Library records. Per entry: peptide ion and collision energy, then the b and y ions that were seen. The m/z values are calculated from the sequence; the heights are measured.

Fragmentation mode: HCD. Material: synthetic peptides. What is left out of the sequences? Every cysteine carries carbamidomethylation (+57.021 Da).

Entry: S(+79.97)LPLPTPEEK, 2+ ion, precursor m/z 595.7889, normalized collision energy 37
147.113, 700 <y1>
276.155, 1200 <y2>
281.090, 200 <b2>
350.679, 1100 <y6 2+>
378.142, 400 <b3>
405.198, 200 <y3>
407.221, 200 <y7 2+>
455.748, 300 <y8 2+>
502.251, 7900 <y4>
603.298, 1100 <y5>
700.351, 9999 <y6>
813.435, 1800 <y7>
910.488, 1999 <y8>

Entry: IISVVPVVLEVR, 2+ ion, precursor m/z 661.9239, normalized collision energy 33
175.119, 400 <y1>
227.175, 2199 <b2>
274.187, 700 <y2>
314.207, 1200 <b3>
403.230, 100 <y3>
406.255, 800 <y7 2+>
413.276, 700 <b4>
455.790, 200 <y8 2+>
512.344, 200 <b5>
516.314, 200 <y4>
615.382, 300 <y5>
714.451, 200 <y6>
811.504, 9999 <y7>
910.572, 1999 <y8>
1009.640, 600 <y9>
1096.672, 4699 <y10>
1209.757, 100 <y11>

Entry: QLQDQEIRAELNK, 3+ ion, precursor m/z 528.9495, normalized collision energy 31
147.113, 4423 <y1>
242.150, 1922 <b2>
261.156, 1538 <y2>
365.714, 1153 <y6 2+>
370.208, 192 <b3>
374.240, 769 <y3>
422.256, 3076 <y7 2+>
485.235, 384 <b4>
486.777, 2115 <y8 2+>
503.282, 384 <y4>
506.265, 192 <b8 2+>
550.807, 3845 <y9 2+>
574.320, 769 <y5>
608.320, 9999 <y10 2+>
672.349, 7114 <y11 2+>
719.868, 769 <b12 2+>
728.891, 1538 <y12 2+>
730.421, 384 <y6>
843.505, 192 <y7>
972.547, 192 <y8>
1215.633, 384 <y10>

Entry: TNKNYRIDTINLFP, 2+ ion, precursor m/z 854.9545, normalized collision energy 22
116.071, 357 <y1>
263.139, 893 <y2>
667.347, 1071 <b11 2+>
723.889, 4465 <b12 2+>
797.423, 9999 <b13 2+>
1005.511, 179 <b8>
1219.643, 357 <b10>
1446.770, 536 <b12>

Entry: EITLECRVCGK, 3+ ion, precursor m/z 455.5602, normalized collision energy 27
147.113, 300 <y1>
204.134, 500 <y2>
243.134, 300 <b2>
310.171, 100 <y5 2+>
344.182, 200 <b3>
364.165, 300 <y3>
390.186, 1800 <y6 2+>
454.707, 6899 <y7 2+>
511.250, 5400 <y8 2+>
561.773, 9999 <y9 2+>
618.315, 400 <y10 2+>
619.334, 200 <y5>
779.365, 500 <y6>
908.408, 900 <y7>

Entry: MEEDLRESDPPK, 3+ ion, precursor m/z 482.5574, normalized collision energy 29
147.113, 400 <y1>
244.166, 1600 <y2>
261.090, 1400 <b2>
341.218, 9999 <y3>
390.133, 100 <b3>
471.256, 600 <y8 2+>
505.160, 200 <b4>
528.770, 100 <y9 2+>
553.227, 600 <b9 2+>
593.291, 1100 <y10 2+>
657.812, 1800 <y11 2+>
1105.447, 100 <b9>

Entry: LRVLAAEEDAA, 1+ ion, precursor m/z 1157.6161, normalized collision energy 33
270.192, 1000 <b2>
369.261, 400 <b3>
482.345, 500 <b4>
553.382, 500 <b5>
624.419, 400 <b6>
753.462, 1500 <b7>
882.504, 1500 <b8>
997.531, 9999 <b9>
1044.532, 200 <y10>
1068.568, 500 <b10>

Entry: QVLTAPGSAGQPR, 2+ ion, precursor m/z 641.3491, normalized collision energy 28
228.134, 2300 <b2>
272.172, 400 <y2>
341.218, 1100 <b3>
385.201, 1800 <y8 2+>
420.720, 500 <y9 2+>
442.266, 500 <b4>
457.252, 200 <y4>
513.303, 500 <b5>
527.786, 100 <y11 2+>
528.289, 300 <y5>
615.321, 200 <y6>
672.342, 400 <y7>
769.395, 9999 <y8>
840.432, 1800 <y9>
941.480, 2300 <y10>
1054.564, 2300 <y11>

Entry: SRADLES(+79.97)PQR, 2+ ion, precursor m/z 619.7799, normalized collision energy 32
175.119, 4199 <y1>
244.140, 900 <b2>
315.178, 300 <b3>
400.230, 9999 <y3>
430.204, 4899 <b4>
543.289, 900 <b5>
567.229, 800 <y4>
672.331, 2300 <b6>
809.355, 900 <y6>
839.329, 300 <b7>
995.419, 500 <y8>
1064.441, 700 <b9>

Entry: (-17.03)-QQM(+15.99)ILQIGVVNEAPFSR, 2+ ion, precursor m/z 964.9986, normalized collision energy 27
175.119, 600 <y1>
240.098, 300 <b2>
262.151, 300 <y2>
387.133, 7099 <b3>
500.217, 8300 <b4>
506.272, 5600 <y4>
577.309, 2099 <y5>
613.301, 6601 <b5>
706.352, 800 <y6>
741.360, 1800 <b6>
820.395, 3000 <y7>
854.444, 3601 <b7>
911.466, 1400 <b8>
919.463, 3501 <y8>
1010.534, 700 <b9>
1018.532, 1200 <y9>
1075.553, 9999 <y10>
1188.637, 4499 <y11>
1316.696, 3601 <y12>
1352.688, 500 <b12>
1429.780, 1400 <y13>
1542.864, 300 <y14>

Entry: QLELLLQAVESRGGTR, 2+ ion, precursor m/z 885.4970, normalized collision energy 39
175.119, 8197 <y1>
242.150, 8197 <b2>
371.193, 9999 <b3>
390.210, 2500 <y4>
484.277, 3200 <b4>
587.320, 1500 <y11 2+>
597.361, 1000 <b5>
633.343, 1800 <y6>
643.862, 1400 <y12 2+>
700.404, 3000 <y13 2+>
764.926, 1500 <y14 2+>
821.468, 1300 <y15 2+>
1060.549, 1000 <y10>
1173.633, 1899 <y11>
1286.718, 1300 <y12>

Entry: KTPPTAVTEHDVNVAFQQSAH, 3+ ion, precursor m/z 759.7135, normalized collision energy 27
156.077, 9999 <y1>
227.114, 1922 <y2>
230.150, 5000 <b2>
314.146, 2308 <y3>
327.203, 385 <b3>
442.204, 1922 <y4>
531.783, 769 <b10 2+>
570.263, 1538 <y5>
589.296, 3076 <b11 2+>
638.830, 1922 <b12 2+>
676.821, 1154 <y12 2+>
695.852, 1922 <b13 2+>
717.331, 6536 <y6>
745.386, 1922 <b14 2+>
780.904, 1154 <b15 2+>
788.369, 7689 <y7>
796.456, 769 <b8>
876.919, 385 <y16 2+>
887.437, 1922 <y8>
925.499, 769 <b9>
927.442, 385 <y17 2+>
975.969, 2308 <y18 2+>
1001.480, 3460 <y9>
1024.495, 8458 <y19 2+>
1026.013, 3845 <b19 2+>
1075.019, 1538 <y20 2+>
1100.548, 1538 <y10>
1215.575, 769 <y11>

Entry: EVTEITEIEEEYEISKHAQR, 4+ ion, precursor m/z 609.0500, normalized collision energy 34
175.119, 2199 <y1>
229.118, 2099 <b2>
256.140, 400 <y4 2+>
303.178, 800 <y2>
330.166, 800 <b3>
363.704, 1600 <y6 2+>
374.215, 3200 <y3>
377.868, 400 <y9 3+>
420.246, 1800 <y7 2+>
459.209, 1999 <b4>
484.767, 2300 <y8 2+>
511.274, 6699 <y4>
544.606, 400 <y13 3+>
566.299, 4899 <y9 2+>
572.293, 900 <b5>
621.302, 500 <y15 3+>
630.820, 4399 <y10 2+>
639.369, 1999 <y5>
673.340, 500 <b6>
687.328, 700 <b17 3+>
695.341, 7402 <y11 2+>
726.401, 6801 <y6>
759.863, 9999 <y12 2+>
802.383, 700 <b7>
816.405, 5698 <y13 2+>
839.485, 3501 <y7>
880.926, 2300 <y14 2+>
915.467, 300 <b8>
931.450, 3701 <y15 2+>
968.527, 2300 <y8>
987.992, 900 <y16 2+>
1131.591, 1700 <y9>
1260.633, 800 <y10>
1389.676, 600 <y11>

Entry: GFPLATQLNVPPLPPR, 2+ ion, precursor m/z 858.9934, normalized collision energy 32
175.119, 700 <y1>
205.097, 200 <b2>
272.172, 200 <y2>
302.150, 1100 <b3>
369.224, 5297 <y3>
415.234, 300 <b4>
486.271, 500 <b5>
579.361, 600 <y5>
587.319, 300 <b6>
676.414, 9999 <y6>
715.377, 200 <b7>
756.948, 400 <y14 2+>
775.482, 1100 <y7>
828.461, 100 <b8>
889.525, 2700 <y8>
942.504, 100 <b9>
1002.609, 2600 <y9>
1041.573, 500 <b10>
1130.668, 1600 <y10>
1231.716, 3200 <y11>
1302.753, 2300 <y12>
1415.837, 500 <y13>
1512.890, 400 <y14>